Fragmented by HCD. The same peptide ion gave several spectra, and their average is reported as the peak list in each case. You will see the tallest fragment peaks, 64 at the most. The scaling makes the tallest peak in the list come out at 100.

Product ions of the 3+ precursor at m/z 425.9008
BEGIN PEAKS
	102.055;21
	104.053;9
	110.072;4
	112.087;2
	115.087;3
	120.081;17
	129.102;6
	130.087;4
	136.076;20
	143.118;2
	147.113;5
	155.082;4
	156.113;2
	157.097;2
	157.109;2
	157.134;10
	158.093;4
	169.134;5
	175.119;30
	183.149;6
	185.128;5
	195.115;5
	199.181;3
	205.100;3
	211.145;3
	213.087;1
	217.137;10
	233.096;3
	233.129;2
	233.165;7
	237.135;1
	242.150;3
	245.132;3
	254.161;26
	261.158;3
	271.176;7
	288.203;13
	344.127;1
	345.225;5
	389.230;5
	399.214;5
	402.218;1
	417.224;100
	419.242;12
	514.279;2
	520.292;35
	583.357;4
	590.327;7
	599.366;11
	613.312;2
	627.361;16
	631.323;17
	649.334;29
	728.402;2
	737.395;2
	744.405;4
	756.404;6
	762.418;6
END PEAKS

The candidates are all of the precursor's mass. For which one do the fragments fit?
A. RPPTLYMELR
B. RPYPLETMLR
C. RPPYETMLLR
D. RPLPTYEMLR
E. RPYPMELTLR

Candidate B.

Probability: 99%
Assigned peaks:
ion	m/z
y1	175.119
y2	288.203
y3	419.242
y4	520.292
y5	649.334
y6	762.418
b2	254.161
b3	417.224
b4	514.279
b5	627.361
b6	756.404
y1-H2O	157.109
y1-NH3	158.093
y2-NH3	271.176
y3-NH3	402.218
y5-H2O	631.323
y6-H2O	744.405
b2-NH3	237.135
b3-H2O	399.214
a3	389.230
a5	599.366
a6	728.402
int PL-CO	183.149
int TM-CO	205.100
int PL	211.145
int ML-CO	217.137
int TM	233.096
int ML	245.132
immonium E	102.055
immonium M	104.053
immonium R-NH3	112.087
immonium Y	136.076